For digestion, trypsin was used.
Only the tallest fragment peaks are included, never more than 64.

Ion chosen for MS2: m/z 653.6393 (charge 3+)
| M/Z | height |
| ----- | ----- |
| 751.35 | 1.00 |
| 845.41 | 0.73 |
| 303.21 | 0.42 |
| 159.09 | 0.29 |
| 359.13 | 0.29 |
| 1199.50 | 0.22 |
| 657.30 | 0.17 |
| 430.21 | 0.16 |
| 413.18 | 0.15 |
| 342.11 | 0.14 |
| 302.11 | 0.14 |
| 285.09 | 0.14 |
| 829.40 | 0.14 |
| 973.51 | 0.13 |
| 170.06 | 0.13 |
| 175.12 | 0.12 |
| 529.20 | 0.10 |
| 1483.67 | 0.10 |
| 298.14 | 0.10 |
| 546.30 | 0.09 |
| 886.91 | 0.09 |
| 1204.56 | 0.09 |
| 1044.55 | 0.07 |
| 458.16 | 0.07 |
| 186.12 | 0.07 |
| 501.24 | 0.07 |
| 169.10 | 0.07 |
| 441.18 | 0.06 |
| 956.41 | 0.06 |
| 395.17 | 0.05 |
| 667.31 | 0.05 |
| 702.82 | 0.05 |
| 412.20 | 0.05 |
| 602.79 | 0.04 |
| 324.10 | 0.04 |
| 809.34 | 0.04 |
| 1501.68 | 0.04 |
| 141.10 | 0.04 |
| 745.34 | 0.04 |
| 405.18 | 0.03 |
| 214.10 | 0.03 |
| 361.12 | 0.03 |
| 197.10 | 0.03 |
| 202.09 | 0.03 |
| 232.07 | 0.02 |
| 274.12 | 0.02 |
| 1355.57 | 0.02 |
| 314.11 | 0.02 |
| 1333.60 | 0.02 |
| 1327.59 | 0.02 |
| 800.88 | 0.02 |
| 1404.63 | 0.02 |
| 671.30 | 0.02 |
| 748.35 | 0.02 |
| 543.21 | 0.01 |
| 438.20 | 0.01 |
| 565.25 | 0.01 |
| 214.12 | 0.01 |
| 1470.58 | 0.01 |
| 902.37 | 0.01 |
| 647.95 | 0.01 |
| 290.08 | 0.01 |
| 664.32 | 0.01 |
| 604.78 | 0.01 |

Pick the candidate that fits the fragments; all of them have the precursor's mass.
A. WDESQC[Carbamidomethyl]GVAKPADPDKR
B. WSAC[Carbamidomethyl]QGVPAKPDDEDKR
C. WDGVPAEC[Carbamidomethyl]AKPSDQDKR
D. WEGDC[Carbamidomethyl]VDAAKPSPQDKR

Answer: C
The b and y ions that match come to 5 for A, 4 for B, 20 for C and 4 for D.

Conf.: 0.99
Peaks accounted for: y1 at 175.12, y2 at 303.21, y4 at 546.30, y6 at 748.35, y7 at 845.41, y8 at 973.51, y9 at 1044.55, y10 at 1204.56, y10(2+) at 602.79, y11 at 1333.60, y11(2+) at 667.31, y12 at 1404.63, y12(2+) at 702.82, y13 at 1501.68, y13(2+) at 751.35, y14(2+) at 800.88, y15(2+) at 829.40, y16(2+) at 886.91, b2 at 302.11, b3 at 359.13, y13-H2O at 1483.67, a2 at 274.12, parent-NH3(3+) at 647.95, internal-PA-CO at 141.10, internal-PA at 169.10, internal-C[Carbamidomethyl]A at 232.07, internal-EC[Carbamidomethyl] at 290.08, internal-PAE at 298.14, internal-AEC[Carbamidomethyl] at 361.12, internal-PAEC[Carbamidomethyl]A at 529.20, internal-PAEC[Carbamidomethyl]AK at 657.30, imm. W at 159.09